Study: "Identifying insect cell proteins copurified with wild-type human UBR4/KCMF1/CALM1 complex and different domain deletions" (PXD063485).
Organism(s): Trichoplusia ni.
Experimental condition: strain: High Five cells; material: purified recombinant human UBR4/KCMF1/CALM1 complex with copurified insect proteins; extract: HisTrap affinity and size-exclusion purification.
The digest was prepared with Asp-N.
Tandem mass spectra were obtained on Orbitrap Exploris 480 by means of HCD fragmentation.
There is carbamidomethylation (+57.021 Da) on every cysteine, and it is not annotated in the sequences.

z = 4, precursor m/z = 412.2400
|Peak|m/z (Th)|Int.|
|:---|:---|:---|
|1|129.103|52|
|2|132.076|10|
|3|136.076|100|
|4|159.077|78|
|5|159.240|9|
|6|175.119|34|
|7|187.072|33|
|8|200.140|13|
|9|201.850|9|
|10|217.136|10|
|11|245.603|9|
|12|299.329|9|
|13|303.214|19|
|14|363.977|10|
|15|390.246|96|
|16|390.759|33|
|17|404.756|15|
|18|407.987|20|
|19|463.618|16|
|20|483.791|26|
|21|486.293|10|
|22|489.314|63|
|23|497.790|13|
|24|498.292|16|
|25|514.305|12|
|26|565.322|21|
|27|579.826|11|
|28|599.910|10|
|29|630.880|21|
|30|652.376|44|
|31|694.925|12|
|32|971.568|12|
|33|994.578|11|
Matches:
#1 DAAKIREPLYVSKR (confident)
Modified residues: none
Mass error: -0.1 ppm
Matched intensity: 71%
Protein match: Tight junction protein ZO-1-like isoform X1 (LOC113499368, A0A7E5W4N3)
Taxon: Trichoplusia ni
Fragment annotation: 175.119 -> y1 | 303.214 -> y2 | 390.246 -> y3 | 489.314 -> y4 | 652.376 -> y5 | 630.880 -> y10^2 | 694.925 -> y11^2 | 463.618 -> y11^3 | 187.072 -> b2 | 994.578 -> b9 | 497.790 -> b9^2 | 565.322 -> y9-H2O^2 | 159.077 -> a2 | 407.987 -> prec-NH3^4 | 200.140 -> internal AK | 136.076 -> imm Y | 498.292 -> b9^2 isotope